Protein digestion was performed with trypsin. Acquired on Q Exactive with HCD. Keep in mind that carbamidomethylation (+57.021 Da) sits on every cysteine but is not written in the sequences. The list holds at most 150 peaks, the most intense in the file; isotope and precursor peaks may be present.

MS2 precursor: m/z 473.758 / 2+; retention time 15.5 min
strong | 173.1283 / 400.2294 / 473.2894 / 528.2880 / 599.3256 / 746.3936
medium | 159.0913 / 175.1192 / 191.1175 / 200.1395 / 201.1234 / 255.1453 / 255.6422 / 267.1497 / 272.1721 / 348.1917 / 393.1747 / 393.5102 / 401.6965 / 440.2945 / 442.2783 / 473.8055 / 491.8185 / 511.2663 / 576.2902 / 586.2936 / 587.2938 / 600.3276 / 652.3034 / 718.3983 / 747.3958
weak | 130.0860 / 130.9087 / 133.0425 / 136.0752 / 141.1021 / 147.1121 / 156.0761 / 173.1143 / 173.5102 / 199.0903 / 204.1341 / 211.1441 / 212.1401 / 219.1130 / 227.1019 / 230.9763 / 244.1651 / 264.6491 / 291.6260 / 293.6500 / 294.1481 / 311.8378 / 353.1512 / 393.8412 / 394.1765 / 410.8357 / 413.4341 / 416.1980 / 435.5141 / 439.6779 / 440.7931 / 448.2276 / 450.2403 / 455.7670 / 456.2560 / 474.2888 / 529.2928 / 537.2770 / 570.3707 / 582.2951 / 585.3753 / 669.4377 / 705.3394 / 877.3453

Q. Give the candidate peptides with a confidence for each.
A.
1. SIFAQGAPR: 99%

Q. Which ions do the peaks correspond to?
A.
a2	173.1283
y1	175.1192
internal FA-CO	191.1175
b2	201.1234
internal FA	219.1130
y2-NH3	255.1453
y5(2+)	264.6491
y2	272.1721
b3	348.1917
y4	400.2294
y5-NH3	511.2663
y5	528.2880
y5 13C	529.2928
y6-NH3	582.2951
b6-H2O	586.2936
y6	599.3256
y6 13C	600.3276
y7	746.3936
y7 13C	747.3958